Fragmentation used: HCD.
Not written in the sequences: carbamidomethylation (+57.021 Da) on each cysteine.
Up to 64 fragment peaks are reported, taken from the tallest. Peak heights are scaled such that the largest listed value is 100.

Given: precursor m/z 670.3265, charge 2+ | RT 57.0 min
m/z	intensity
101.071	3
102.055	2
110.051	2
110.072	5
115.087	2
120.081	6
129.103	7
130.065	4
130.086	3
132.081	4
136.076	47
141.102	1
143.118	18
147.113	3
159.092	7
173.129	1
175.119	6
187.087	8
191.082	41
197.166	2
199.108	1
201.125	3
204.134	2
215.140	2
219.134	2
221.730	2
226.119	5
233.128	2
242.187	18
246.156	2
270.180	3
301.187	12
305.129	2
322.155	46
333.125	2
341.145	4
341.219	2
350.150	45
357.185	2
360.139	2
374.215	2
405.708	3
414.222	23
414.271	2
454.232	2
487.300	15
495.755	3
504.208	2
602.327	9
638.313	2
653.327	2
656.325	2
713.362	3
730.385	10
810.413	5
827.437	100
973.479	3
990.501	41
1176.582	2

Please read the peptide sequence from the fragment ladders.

The precursor is at m/z 670.3265, its charge is 2+, and its neutral mass is 1338.638 Da.

Start at 19.018 (water plus a proton) and follow the y series from the C-terminus:
y1 175.119: +156.101 = R
y2 246.156: +71.037 = A
y3 374.215: +128.059 = Q
y4 487.300: +113.085 = L/I
y5 602.327: +115.027 = D
y6 730.385: +128.058 = Q
y7 827.437: +97.052 = P
y8 990.501: +163.064 = Y
y9 1176.582: +186.081 = W
Delta (MH+ - last y): 163.06 = Y

Peptide: YWYPQDLQAR | calculated mass: 1338.636 Da. The mass differences alone cannot distinguish L from I.

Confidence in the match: secure
Peaks accounted for: 175.119 (y1); 246.156 (y2); 374.215 (y3); 487.300 (y4); 602.327 (y5); 730.385 (y6); 827.437 (y7); 414.222 (y7 2+); 990.501 (y8); 495.755 (y8 2+); 1176.582 (y9); 350.150 (b2); 357.185 (y3-NH3); 713.362 (y6-NH3); 810.413 (y7-NH3); 405.708 (y7-NH3 2+); 973.479 (y8-NH3); 322.155 (a2); 226.119 (int. PQ); 341.145 (int. PQD); 454.232 (int. PQDL); 504.208 (int. YPQD); 653.327 (int. PQDLQA); 101.071 (immonium Q); 136.076 (immonium Y); 159.092 (immonium W)